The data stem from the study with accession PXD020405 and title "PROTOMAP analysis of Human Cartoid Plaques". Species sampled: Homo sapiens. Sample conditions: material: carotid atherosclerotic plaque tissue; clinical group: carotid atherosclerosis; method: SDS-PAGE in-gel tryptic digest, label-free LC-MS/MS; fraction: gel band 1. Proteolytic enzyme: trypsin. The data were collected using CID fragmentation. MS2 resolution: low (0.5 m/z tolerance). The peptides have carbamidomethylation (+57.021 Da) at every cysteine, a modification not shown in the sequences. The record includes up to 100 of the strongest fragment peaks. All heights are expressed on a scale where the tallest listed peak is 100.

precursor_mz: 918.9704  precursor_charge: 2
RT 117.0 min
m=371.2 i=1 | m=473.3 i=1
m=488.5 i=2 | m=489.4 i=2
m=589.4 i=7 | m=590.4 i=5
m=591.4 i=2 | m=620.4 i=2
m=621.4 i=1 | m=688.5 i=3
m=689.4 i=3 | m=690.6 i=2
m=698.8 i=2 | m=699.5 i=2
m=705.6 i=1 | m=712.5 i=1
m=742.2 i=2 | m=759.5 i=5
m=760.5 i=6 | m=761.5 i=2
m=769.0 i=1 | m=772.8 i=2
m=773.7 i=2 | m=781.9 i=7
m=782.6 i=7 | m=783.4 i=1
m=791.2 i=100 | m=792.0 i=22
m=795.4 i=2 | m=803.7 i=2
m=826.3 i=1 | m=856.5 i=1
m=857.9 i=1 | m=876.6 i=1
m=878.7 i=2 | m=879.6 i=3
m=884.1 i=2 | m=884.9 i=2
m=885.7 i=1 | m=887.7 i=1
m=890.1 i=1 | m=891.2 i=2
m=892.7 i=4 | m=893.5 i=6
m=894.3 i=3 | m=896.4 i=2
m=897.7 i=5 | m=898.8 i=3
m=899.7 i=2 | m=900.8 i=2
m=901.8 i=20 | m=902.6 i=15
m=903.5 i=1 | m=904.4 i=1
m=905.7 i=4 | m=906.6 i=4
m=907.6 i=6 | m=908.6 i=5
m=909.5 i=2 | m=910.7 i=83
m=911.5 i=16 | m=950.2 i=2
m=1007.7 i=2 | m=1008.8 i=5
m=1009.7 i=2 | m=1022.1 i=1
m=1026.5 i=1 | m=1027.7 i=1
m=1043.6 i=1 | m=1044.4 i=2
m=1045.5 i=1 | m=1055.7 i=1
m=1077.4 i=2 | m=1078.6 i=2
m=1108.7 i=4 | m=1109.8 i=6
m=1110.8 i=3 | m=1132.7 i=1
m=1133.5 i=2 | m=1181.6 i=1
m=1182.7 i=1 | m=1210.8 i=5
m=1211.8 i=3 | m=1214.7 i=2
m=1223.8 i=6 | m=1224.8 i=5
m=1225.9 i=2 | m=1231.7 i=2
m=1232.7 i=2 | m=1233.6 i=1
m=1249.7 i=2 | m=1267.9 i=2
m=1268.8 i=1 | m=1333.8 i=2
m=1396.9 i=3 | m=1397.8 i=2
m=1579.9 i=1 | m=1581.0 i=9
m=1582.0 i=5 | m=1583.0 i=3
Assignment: QEPSQ[+0.9840]GTTTFAVTSILR
ID confidence: weak, 60%
Alternatives: none close
Ions assigned: 488.5 [y4] | 589.4 [y5] | 688.5 [y6] | 759.5 [y7] | 906.6 [y8] | 1007.7 [y9] | 1108.7 [y10]